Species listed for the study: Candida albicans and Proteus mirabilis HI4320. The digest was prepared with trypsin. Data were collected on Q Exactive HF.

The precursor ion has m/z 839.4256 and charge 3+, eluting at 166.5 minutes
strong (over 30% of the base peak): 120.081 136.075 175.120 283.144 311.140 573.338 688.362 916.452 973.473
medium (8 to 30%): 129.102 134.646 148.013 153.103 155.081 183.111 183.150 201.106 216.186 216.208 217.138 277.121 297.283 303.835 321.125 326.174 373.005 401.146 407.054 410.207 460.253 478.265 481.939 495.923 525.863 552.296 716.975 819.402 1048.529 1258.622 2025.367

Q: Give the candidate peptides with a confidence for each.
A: {"YFVLMGHLSPLDGIGPMDIGLDR": "99%"}

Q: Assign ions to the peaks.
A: 120.08 immonium F, 136.08 immonium Y, 155.08 int(GP), 175.12 y1+, 283.14 a2+, 311.14 b2+, 326.17 int(PLD), 401.15 int(GPMD), 410.21 b3+, 460.25 y4+, 573.34 y5+, 688.36 y6+, 819.40 y7+, 916.45 y8+, 973.47 y9+, 1048.53 b9+, 1258.62 y12+

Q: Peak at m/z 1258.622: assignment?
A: m/z 1258.622 is assigned as y12+, that is, the last 12 residues (DGIGPMDIGLDR), charge 1+.

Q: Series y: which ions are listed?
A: y1, y4, y5, y6, y7, y8, y9 and y12.

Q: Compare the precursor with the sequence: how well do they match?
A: The mass error is -2.1 ppm, as the calculated m/z is 839.4274.

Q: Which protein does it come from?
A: Recombination protein RecR (recR, B4EU79, Proteus mirabilis), residues 105 to 127.